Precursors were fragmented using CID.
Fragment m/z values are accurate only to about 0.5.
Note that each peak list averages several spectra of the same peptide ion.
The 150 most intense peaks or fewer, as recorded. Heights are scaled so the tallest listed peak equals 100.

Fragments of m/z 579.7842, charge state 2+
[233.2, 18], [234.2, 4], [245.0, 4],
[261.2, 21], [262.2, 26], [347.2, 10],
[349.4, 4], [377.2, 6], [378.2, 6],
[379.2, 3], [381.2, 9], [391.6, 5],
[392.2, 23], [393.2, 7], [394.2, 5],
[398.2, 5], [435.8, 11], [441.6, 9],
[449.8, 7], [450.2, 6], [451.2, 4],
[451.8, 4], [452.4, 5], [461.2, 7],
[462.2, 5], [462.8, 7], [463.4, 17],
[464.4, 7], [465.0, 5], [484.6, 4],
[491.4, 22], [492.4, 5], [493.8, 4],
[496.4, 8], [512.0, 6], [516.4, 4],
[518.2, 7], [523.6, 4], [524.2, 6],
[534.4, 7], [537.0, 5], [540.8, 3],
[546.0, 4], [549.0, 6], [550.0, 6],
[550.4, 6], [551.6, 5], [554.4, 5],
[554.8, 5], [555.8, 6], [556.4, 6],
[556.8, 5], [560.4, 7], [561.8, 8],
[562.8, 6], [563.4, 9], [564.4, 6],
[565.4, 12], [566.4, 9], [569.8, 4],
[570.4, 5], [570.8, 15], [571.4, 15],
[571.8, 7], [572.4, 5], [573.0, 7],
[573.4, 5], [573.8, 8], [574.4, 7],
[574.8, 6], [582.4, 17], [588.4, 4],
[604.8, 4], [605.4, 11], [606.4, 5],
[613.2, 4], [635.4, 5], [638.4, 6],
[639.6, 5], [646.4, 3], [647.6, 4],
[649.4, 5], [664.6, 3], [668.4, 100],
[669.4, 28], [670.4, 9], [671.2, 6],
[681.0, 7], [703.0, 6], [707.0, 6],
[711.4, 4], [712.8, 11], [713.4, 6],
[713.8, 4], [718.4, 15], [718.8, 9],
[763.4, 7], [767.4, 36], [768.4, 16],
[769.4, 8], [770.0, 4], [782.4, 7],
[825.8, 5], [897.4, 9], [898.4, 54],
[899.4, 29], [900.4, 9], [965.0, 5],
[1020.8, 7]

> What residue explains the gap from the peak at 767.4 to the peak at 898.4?
Spacing 131.0 -> methionine (M), residue mass 131.0.

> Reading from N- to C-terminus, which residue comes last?
It is arginine (R).

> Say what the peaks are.
233.2 a2, 261.2 b2, 262.2 y2, 377.2 y3, 392.2 b3, 393.2 b3 isotope, 463.4 a4, 491.4 b4, 492.4 b4 isotope, 524.2 y4, 560.4 b5-H2O, 570.8 precursor-H2O++, 635.4 b6, 668.4 y6, 669.4 y6 isotope, 767.4 y7, 768.4 y7 isotope, 782.4 b7, 897.4 b8, 898.4 y8, 899.4 y8 isotope

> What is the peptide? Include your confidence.
FLMVSGFDSR
Match confidence: secure, 99%

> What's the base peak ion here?
The peak at m/z 668.4 comes from y6, that is, the last 6 residues (SGFDSR), charge 1+.

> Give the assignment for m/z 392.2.
m/z 392.2 is due to b3, that is, the first 3 residues (FLM), charge 1+.